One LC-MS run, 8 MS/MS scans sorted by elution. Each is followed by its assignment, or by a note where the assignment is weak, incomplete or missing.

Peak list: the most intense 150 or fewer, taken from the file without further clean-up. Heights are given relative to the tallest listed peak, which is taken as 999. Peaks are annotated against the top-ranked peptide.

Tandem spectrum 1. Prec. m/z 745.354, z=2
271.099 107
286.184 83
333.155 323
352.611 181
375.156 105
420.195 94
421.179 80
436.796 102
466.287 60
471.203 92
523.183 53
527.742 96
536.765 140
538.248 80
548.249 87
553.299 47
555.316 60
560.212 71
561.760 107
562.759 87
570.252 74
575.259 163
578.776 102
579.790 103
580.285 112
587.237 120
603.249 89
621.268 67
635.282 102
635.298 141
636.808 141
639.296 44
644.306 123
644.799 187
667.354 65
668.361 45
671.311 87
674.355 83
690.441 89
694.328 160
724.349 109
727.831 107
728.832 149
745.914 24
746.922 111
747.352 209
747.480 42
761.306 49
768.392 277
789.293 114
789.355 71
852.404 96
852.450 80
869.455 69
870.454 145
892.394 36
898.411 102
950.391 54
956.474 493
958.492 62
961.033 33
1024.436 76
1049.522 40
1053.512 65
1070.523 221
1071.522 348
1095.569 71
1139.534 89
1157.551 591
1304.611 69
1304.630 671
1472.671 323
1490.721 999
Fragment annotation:
466.287,y3+
553.299,y4+
667.354,y5+
768.392,y6+
869.455,y7+
956.474,y8+
1070.523,y9+
1157.551,y10+
1304.630,y11+
333.155,b3+
420.195,b4+
621.268,b6+
1024.436,b10+
286.184,y2-NH3+
1053.512,y9-NH3+
1139.534,y10-H2O+
644.306,y11-NH3++
603.249,b6-H2O+
668.361,y5+ M+1
What it could be: {"NAFSNSTTNSYKR": 0.99}

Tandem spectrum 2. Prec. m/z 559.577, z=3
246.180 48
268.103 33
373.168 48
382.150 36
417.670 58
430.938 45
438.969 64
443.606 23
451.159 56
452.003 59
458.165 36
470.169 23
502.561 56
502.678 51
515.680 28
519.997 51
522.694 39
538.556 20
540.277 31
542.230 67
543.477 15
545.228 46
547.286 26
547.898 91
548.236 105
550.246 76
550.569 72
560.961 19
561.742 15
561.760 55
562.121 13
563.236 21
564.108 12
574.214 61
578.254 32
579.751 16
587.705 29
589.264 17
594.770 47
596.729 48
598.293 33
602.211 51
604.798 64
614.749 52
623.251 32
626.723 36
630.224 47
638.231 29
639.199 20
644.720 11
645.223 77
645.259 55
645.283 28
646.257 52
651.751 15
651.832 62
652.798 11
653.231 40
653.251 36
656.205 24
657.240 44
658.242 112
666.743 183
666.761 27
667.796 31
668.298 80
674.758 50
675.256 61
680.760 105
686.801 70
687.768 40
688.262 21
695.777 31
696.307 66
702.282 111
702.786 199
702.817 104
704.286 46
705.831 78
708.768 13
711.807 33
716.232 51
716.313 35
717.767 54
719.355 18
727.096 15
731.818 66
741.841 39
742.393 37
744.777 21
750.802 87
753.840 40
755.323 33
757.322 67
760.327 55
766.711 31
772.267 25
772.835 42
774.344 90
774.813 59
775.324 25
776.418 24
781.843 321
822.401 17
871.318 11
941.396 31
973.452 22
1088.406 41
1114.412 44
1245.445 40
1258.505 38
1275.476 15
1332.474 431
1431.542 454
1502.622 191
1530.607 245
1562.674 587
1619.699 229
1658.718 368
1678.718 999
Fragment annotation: none
What it could be: not identified

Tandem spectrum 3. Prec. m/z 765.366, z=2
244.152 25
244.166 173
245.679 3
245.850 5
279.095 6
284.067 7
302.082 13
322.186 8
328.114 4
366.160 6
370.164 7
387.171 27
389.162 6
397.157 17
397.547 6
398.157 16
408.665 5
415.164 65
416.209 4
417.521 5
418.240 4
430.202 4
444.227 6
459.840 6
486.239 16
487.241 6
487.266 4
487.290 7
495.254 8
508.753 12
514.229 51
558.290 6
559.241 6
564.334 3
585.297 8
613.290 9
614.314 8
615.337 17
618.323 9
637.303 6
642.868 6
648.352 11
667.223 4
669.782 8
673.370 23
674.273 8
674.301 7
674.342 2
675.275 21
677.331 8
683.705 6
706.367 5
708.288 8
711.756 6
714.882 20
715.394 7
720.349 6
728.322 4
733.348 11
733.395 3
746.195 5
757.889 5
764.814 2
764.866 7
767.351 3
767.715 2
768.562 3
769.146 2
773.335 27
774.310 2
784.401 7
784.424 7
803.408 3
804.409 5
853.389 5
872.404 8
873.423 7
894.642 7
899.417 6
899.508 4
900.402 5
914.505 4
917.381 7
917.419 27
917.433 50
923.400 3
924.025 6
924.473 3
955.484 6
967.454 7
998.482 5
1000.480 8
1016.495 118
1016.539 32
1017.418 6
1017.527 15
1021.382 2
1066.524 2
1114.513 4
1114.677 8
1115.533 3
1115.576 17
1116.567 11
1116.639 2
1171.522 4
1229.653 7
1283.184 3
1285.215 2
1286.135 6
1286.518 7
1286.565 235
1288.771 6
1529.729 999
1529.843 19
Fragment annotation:
244.166,y2+
416.209,y4+
673.370,y6+
917.433,y8+
1016.495,y9+
508.753,y9++
1115.576,y10+
558.290,y10++
302.082,b3+
415.164,b4+
514.229,b5+
613.290,b6+
728.322,b7+
1114.513,b10+
1171.522,b11+
1286.565,b12+
784.401,y7-H2O+
899.417,y8-H2O+
900.402,y8-NH3+
998.482,y9-H2O+
284.067,b3-H2O+
397.157,b4-H2O+
387.171,a4+
486.239,a5+
1529.729,precursor+
430.202,int. TRGD
487.241,a5+ M+1
What it could be: {"C(pyrocam)GTLVVDETRGDPK": 0.40}

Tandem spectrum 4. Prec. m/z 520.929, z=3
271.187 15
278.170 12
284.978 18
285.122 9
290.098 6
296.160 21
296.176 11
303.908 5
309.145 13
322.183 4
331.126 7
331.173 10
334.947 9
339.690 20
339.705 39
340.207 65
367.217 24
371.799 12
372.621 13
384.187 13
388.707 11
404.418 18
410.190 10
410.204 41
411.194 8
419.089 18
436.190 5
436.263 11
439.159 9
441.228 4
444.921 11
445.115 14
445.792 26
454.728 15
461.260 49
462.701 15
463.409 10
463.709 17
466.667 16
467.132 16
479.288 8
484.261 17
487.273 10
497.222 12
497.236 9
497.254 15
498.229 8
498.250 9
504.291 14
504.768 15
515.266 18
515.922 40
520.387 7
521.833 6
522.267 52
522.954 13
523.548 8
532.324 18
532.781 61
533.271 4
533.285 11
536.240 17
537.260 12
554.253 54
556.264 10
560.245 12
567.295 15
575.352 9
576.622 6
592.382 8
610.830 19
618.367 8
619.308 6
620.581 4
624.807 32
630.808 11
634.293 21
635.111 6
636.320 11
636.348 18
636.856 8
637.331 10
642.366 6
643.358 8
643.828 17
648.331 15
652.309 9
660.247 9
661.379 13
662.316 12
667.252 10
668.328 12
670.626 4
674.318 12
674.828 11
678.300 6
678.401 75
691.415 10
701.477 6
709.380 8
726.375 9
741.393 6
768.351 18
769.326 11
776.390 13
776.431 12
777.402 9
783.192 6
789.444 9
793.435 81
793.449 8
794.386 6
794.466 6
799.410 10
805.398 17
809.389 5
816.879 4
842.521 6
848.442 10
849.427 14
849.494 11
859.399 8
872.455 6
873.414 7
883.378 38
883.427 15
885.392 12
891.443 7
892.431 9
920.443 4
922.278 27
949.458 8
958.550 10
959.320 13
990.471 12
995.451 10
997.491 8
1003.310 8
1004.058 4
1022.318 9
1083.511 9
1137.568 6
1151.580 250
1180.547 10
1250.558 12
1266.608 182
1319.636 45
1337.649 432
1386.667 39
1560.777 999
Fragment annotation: none
What it could be: no reliable match

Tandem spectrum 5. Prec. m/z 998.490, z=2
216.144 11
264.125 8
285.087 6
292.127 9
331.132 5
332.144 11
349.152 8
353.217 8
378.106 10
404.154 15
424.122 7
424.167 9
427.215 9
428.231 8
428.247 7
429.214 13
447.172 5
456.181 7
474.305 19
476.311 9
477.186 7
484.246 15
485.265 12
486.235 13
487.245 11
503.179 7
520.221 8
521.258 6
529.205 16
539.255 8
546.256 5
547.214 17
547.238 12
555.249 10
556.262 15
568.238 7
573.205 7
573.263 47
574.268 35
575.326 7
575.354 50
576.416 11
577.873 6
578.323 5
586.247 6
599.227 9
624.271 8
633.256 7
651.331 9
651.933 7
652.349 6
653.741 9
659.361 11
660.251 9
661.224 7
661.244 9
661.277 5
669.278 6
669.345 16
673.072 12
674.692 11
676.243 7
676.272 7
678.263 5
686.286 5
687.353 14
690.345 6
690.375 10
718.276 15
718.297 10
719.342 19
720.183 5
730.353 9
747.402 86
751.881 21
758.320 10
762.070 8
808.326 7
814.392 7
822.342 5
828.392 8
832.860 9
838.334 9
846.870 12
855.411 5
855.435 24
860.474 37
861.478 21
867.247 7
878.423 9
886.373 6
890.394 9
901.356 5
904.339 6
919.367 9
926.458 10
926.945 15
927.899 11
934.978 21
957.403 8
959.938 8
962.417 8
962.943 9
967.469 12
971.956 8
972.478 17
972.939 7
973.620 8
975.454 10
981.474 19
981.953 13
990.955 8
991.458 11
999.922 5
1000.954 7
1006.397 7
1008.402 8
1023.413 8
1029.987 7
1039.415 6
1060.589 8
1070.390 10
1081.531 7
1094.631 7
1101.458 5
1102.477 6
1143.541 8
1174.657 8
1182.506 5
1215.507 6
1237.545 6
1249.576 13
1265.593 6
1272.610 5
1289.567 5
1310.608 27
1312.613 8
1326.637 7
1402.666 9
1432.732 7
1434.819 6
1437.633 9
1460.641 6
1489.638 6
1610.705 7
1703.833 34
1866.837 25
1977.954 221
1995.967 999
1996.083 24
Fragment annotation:
474.305,y4+
575.354,y5+
690.375,y6+
747.402,y7+
860.474,y8+
1060.589,y10+
1174.657,y11+
1432.732,y14+
292.127,b2+
349.152,b3+
822.342,b8+
1023.413,b10+
1249.576,b12+
651.331,y13-NH3++
547.214,b5-NH3+
661.244,b6-NH3+
718.276,b7-NH3+
919.367,b9-NH3+
1006.397,b10-NH3+
1289.567,b13-NH3+
1995.967,precursor+
861.478,y8+ M+1
What it could be: {"QYGNTNGSNSLLGDTSLVR": 0.90}

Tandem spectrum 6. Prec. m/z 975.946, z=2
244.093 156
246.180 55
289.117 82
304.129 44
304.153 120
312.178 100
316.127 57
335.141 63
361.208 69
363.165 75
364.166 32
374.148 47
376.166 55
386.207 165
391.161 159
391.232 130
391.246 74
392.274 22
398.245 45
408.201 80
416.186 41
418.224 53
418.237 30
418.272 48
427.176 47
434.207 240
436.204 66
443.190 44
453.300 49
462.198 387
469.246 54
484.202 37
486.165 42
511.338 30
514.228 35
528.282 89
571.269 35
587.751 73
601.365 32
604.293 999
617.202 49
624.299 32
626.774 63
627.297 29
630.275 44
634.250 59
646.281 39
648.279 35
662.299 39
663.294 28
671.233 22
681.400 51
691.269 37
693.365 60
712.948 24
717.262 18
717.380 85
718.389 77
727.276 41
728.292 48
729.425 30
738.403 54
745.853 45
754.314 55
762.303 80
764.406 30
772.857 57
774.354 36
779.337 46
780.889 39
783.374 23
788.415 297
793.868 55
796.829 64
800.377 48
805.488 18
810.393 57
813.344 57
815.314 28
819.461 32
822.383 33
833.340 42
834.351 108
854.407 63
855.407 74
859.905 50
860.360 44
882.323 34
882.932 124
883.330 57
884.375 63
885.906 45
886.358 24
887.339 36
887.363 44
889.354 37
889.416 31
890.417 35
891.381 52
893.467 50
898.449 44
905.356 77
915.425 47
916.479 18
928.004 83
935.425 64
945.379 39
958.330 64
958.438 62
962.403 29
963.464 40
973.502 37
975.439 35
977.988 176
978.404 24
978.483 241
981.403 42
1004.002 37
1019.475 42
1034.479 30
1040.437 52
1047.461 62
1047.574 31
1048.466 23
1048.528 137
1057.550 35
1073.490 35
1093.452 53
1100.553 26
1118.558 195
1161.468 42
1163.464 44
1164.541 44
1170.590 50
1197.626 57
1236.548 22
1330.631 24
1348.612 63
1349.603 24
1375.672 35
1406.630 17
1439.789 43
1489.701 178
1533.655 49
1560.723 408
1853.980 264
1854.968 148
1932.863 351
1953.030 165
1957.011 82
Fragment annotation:
246.180,y2+
361.208,y3+
418.224,y4+
604.293,y6+
717.380,y7+
788.415,y8+
916.479,y9+
1118.558,y11+
1489.701,y15+
1560.723,y16+
854.407,y17++
244.093,b3+
391.161,b4+
462.198,b5+
634.250,b7+
762.303,b8+
833.340,b9+
1163.464,b12+
1533.655,b16+
898.449,y9-H2O+
1100.553,y11-H2O+
886.358,b10-H2O+
887.363,b10-NH3+
363.165,a4+
364.166,a4+ M+1
718.389,y7+ M+1
What it could be: {"DAGFAN(deam)GQAAMQAIGEGDVK": 0.95}

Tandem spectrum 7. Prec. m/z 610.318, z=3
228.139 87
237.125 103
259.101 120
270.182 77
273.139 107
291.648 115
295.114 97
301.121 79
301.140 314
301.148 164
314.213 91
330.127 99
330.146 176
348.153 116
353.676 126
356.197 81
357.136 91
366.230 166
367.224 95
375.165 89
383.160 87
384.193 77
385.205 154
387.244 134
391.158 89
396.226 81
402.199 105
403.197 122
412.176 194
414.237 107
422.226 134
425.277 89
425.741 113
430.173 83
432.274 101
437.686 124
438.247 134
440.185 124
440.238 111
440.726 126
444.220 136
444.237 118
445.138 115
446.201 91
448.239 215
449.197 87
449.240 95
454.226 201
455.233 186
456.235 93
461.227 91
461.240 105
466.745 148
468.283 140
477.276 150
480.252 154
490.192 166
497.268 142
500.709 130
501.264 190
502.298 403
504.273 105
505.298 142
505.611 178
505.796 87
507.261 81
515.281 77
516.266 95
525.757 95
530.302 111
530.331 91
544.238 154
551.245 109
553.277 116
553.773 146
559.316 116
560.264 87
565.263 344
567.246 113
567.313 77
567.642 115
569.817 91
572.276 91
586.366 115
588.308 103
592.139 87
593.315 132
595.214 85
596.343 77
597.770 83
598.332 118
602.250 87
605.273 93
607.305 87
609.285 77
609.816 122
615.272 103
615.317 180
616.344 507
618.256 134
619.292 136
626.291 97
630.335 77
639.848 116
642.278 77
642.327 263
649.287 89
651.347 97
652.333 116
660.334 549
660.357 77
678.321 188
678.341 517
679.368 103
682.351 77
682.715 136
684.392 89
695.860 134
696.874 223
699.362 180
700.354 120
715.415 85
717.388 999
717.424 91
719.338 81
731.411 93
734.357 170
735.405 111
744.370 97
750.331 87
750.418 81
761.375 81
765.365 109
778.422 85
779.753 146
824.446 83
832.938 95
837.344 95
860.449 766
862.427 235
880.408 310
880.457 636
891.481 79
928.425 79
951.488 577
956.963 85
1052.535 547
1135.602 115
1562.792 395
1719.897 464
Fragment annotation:
502.298,y5+
616.344,y6+
717.388,y7+
880.457,y8+
440.726,y8++
951.488,y9+
1052.535,y10+
696.874,y13++
565.263,b5+
678.341,b6+
414.237,y4-NH3+
700.354,y7-NH3+
862.427,y8-H2O+
824.446,y16-H2O++
348.153,b3-H2O+
660.334,b6-H2O+
860.449,b8-H2O+
237.125,a2+
301.148,int. TAQ
402.199,int. TTAQ
What it could be: {"YTTAQLVTAYTNANLGK": 0.99}

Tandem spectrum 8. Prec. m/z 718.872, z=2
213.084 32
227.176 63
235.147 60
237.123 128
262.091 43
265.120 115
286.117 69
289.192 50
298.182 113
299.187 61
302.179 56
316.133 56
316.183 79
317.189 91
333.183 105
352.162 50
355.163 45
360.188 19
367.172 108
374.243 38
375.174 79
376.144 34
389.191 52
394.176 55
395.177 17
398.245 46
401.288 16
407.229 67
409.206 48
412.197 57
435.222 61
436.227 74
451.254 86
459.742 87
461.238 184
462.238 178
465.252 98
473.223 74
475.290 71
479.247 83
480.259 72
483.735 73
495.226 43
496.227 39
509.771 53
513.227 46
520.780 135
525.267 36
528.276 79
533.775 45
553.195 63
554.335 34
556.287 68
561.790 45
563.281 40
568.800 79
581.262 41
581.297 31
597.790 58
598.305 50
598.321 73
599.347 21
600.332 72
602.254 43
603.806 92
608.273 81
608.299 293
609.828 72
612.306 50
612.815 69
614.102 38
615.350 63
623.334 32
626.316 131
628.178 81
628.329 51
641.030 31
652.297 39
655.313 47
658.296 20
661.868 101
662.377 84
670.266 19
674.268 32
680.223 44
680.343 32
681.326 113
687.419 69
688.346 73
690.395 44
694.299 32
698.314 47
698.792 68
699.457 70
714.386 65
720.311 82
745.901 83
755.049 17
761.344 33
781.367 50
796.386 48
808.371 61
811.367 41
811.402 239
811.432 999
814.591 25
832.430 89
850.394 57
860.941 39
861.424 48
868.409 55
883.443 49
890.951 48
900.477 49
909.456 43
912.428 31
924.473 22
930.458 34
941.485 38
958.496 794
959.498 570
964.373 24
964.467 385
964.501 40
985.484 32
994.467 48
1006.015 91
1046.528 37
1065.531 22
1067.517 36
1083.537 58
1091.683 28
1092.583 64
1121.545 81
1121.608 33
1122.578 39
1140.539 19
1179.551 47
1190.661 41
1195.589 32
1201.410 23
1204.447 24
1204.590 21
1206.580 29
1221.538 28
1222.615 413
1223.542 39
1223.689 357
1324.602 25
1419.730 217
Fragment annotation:
599.347,y5+
714.386,y6+
811.432,y7+
958.496,y8+
1121.545,y9+
1222.615,y10+
316.183,b3+
479.247,b4+
626.316,b5+
1206.580,b10+
941.485,y8-NH3+
1204.590,y10-H2O+
298.182,b3-H2O+
461.238,b4-H2O+
608.299,b5-H2O+
451.254,a4+
598.321,a5+
525.267,int. ITYF
581.262,int. PDRPD
959.498,y8+ M+1
What it could be: {"TITYFPDRPDVL": 0.80}

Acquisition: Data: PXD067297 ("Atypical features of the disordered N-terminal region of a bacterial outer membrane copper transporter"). The sample under study is from Caulobacter vibrioides NA1000. The sample: strain: NA1000; medium: PYE. Digestion enzyme: trypsin. Data were collected on timsTOF Pro.